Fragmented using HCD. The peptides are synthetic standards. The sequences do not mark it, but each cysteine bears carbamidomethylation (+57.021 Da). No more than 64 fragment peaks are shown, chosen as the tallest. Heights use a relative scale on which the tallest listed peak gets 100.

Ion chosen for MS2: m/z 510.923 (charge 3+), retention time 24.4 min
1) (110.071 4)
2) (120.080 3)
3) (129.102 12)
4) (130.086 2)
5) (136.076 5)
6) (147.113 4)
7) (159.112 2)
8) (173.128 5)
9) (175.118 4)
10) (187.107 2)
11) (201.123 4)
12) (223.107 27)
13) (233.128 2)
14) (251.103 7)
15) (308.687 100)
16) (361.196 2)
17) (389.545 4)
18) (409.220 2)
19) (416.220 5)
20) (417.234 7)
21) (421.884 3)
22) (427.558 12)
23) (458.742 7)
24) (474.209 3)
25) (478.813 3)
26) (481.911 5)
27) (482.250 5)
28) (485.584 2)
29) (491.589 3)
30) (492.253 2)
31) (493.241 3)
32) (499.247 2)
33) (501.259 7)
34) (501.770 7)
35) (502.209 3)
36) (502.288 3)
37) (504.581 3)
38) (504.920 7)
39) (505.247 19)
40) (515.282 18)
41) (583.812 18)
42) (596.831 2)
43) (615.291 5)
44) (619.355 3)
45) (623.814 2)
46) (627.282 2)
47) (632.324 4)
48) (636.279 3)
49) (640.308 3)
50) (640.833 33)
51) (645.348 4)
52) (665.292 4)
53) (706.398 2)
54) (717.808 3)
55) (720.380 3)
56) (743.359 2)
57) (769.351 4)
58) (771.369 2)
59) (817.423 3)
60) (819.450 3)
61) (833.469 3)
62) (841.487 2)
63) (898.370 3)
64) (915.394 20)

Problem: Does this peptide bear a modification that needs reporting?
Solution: No reportable modification.

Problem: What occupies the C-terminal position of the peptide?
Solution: R = arginine.

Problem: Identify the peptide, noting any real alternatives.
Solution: SYNHLQGDVRWR
Posterior probability: 0.99
Lower-ranked matches: none close

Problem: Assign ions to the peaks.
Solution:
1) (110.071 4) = imm H
2) (120.080 3) = n/a
3) (129.102 12) = n/a
4) (130.086 2) = n/a
5) (136.076 5) = imm Y
6) (147.113 4) = n/a
7) (159.112 2) = n/a
8) (173.128 5) = n/a
9) (175.118 4) = y1
10) (187.107 2) = n/a
11) (201.123 4) = n/a
12) (223.107 27) = a2
13) (233.128 2) = n/a
14) (251.103 7) = b2
15) (308.687 100) = y4 2+
16) (361.196 2) = y2
17) (389.545 4) = y9 3+
18) (409.220 2) = n/a
19) (416.220 5) = n/a
20) (417.234 7) = n/a
21) (421.884 3) = n/a
22) (427.558 12) = y10 3+
23) (458.742 7) = y7 2+
24) (474.209 3) = a4
25) (478.813 3) = n/a
26) (481.911 5) = y11 3+
27) (482.250 5) = y11 3+ isotope
28) (485.584 2) = n/a
29) (491.589 3) = n/a
30) (492.253 2) = n/a
31) (493.241 3) = n/a
32) (499.247 2) = n/a
33) (501.259 7) = n/a
34) (501.770 7) = n/a
35) (502.209 3) = b4
36) (502.288 3) = n/a
37) (504.581 3) = n/a
38) (504.920 7) = parent-H2O 3+
39) (505.247 19) = parent-NH3 3+
40) (515.282 18) = y8 2+
41) (583.812 18) = y9 2+
42) (596.831 2) = n/a
43) (615.291 5) = b5
44) (619.355 3) = n/a
45) (623.814 2) = n/a
46) (627.282 2) = n/a
47) (632.324 4) = y10-NH3 2+
48) (636.279 3) = n/a
49) (640.308 3) = n/a
50) (640.833 33) = y10 2+
51) (645.348 4) = n/a
52) (665.292 4) = n/a
53) (706.398 2) = n/a
54) (717.808 3) = n/a
55) (720.380 3) = n/a
56) (743.359 2) = b6
57) (769.351 4) = n/a
58) (771.369 2) = n/a
59) (817.423 3) = n/a
60) (819.450 3) = n/a
61) (833.469 3) = n/a
62) (841.487 2) = n/a
63) (898.370 3) = b8-NH3
64) (915.394 20) = b8